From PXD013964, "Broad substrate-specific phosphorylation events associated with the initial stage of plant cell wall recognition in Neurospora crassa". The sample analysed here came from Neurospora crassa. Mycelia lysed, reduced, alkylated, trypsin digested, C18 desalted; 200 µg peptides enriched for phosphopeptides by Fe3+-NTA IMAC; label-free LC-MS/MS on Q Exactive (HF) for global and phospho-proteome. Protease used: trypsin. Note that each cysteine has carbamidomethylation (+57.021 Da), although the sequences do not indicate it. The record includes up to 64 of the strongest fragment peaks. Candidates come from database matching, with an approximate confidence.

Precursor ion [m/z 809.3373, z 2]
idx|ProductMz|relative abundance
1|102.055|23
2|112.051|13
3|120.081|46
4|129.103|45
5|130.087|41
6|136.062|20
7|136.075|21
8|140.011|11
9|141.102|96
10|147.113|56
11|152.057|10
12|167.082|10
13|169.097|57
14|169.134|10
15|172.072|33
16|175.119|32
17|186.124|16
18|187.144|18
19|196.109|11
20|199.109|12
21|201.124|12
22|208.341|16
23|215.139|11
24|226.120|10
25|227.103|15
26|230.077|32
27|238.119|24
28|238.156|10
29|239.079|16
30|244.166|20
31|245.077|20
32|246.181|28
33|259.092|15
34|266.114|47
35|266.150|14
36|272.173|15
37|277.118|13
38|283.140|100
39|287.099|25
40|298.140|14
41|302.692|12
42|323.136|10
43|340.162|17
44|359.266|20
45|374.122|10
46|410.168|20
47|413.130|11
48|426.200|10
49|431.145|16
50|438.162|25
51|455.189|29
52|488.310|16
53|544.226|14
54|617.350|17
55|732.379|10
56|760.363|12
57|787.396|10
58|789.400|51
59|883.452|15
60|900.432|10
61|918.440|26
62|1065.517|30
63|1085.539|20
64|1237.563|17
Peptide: S(ph)VNGDFEGDEELVK
Probability: 99%
Modifications: phosphorylation on S1; Chemical formula: C65H101N16O30P; Theoretical neutral mass: 1616.6607 Da; Mass error: -0.4 ppm; Share of listed intensity explained: 54%; Backbone bonds with an ion: 10 of 13; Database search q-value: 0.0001; Source protein: Phosphatidylserine decarboxylase proenzyme 1, mitochondrial (PSD1, Q1K800); Species: Neurospora crassa; Precursor neutral mass: 1616.660 Da; Order not shown by the fragments: S1-N3, G4-D5
Labelled peaks: 147.113 (y1), 246.181 (y2), 359.266 (y3), 488.310 (y4), 617.350 (y5), 732.379 (y6), 789.400 (y7), 918.440 (y8), 1065.517 (y9), 1237.563 (y11), 129.103 (y1-H2O), 130.087 (y1-NH3), 900.432 (y8-H2O), 169.097 (b2-H3PO4), 283.140 (b3-H3PO4), 340.162 (b4-H3PO4), 455.189 (b5-H3PO4), 140.011 (a1), 239.079 (a2), 172.072 (NG internal), 245.077 (DE internal), 259.092 (EE internal), 277.118 (FE internal), 287.099 (NGD internal), 374.122 (DEE internal), 431.145 (EGDE internal), 102.055 (immonium E), 120.081 (immonium F)